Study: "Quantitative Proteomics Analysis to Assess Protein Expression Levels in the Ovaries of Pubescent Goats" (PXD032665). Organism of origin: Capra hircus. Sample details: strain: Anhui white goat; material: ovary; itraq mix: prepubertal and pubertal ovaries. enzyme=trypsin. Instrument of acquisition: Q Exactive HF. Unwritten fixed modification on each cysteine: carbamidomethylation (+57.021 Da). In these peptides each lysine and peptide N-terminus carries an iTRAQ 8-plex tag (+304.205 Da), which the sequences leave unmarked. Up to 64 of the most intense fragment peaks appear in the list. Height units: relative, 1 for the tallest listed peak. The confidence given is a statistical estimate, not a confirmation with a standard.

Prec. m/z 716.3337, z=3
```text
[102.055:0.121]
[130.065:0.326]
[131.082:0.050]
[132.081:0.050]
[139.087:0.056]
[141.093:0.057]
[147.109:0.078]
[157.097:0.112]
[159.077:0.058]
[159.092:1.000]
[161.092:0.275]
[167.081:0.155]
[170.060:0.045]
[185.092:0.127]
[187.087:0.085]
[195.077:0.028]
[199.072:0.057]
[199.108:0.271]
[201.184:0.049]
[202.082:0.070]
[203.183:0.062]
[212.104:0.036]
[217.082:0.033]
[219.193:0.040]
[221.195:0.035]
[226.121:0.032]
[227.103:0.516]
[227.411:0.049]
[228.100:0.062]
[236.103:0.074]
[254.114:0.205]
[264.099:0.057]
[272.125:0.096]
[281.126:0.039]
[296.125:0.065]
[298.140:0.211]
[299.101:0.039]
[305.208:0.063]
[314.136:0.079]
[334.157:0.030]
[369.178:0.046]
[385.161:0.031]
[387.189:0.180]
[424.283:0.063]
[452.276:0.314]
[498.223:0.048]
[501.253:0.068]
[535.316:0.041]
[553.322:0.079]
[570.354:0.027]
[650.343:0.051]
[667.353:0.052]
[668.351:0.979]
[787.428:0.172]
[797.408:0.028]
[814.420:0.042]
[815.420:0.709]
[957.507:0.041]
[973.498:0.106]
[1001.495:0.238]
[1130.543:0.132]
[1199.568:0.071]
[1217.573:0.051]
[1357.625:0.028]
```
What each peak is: 159.092 [imm W] | 668.351 [b3] | 815.420 [b4] | 227.103 [internal-PE] | 452.276 [b1] | 161.092 [y2] | 199.108 [internal-PE-CO] | 1001.495 [b5] | 298.140 [internal-PEA] | 387.189 [y4] | 787.428 [a4] | 167.081 [internal-PS-H2O] | 1130.543 [b6] | 185.092 [internal-PS] | 102.055 [imm E] | 157.097 [internal-PS-CO] | 973.498 [a5] | 272.125 [y3-H2O] | 553.322 [b2] | 314.136 [internal-SPE] | 1199.568 [b7-H2O] | 202.082 [internal-SN] | 296.125 [internal-SPE-H2O] | 305.208 [intact tag] | 424.283 [a1] | 159.077 [internal-SA] | 199.072 [internal-TD-H2O] | 1217.573 [b7] | 650.343 [b3-H2O] | 131.082 [internal-SA-CO] | 369.178 [y4-H2O] | 535.316 [b2-H2O] | 212.104 [internal-NP] | 217.082 [internal-TD] | 1357.625 [b9-H2O] | 797.408 [b4-H2O]
Best hit: FTDFWESASNPSSPEAA
Assignment confidence: confident
Chemical formula: C89[13C]7H135N22[15N]O33; Share of listed intensity explained: 79%; Bonds covered: 9 of 16; Organism: Capra hircus; Observed mass: 2145.979 Da